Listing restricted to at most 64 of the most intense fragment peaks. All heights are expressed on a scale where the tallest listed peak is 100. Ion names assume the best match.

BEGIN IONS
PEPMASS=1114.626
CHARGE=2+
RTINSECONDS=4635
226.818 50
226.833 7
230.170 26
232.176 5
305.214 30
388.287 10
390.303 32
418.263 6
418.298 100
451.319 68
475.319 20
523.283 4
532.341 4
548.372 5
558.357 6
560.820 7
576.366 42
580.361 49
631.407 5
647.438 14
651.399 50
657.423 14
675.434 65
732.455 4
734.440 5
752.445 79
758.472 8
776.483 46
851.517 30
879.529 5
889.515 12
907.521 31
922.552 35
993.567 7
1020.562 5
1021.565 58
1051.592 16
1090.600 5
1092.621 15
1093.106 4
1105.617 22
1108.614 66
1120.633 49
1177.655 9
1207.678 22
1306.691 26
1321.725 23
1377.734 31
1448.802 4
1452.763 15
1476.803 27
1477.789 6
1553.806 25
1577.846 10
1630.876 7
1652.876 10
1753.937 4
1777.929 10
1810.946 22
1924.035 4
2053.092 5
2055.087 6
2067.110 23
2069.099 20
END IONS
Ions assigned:
y1	451.319
y2	580.361
y3	651.399
y4	752.445
y5	851.517
y6	922.552
y7	1051.592
y8	1108.614
y9	1207.678
y10	1321.725
y11	1452.763
y12	1553.806
y13	1652.876
y14	1753.937
y15	1810.946
b1	418.298
b2	475.319
b3	576.366
b4	675.434
b5	776.483
b6	907.521
b7	1021.565
b8	1120.633
b9	1177.655
b10	1306.691
b11	1377.734
b12	1476.803
b13	1577.846
b15	1777.929
y4-H2O	734.440
y8-H2O	1090.600
b3-H2O	558.357
b4-H2O	657.423
b5-H2O	758.472
b6-H2O	889.515
b14-H2O	1630.876
a1	390.303
a3	548.372
a4	647.438
a6	879.529
a7	993.567
a12	1448.802
precursor-H2O 2+	1105.617
tag ion	305.214
Hits:
- [TMTpro]-IGTVTMNVGEAVTAEK[TMTpro] (0.99)
Modifications: a TMTpro tag on the N-terminus and a TMTpro tag on K16
Molecular formula: C84[13C]14H168N20[15N]4O31S
Share of listed intensity explained: 85%
Bond coverage: 15 of 15
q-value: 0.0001
Protein's organism: Bdellovibrio bacteriovorus

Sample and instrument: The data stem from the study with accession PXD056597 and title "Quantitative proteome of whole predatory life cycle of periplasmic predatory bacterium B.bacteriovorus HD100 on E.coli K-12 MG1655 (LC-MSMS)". Sample from Bdellovibrio bacteriovorus HD100. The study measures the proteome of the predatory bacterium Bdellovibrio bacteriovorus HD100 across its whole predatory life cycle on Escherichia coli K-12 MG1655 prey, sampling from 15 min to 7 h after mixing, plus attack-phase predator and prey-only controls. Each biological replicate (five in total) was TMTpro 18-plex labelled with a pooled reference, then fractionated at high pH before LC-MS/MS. The sample: strain: HD100 and K-12 MG1655; material: cell pellet; genotype: wild type; medium: Ca/HEPES buffer. Protease: trypsin. The instrument in this experiment was Orbitrap Fusion Lumos.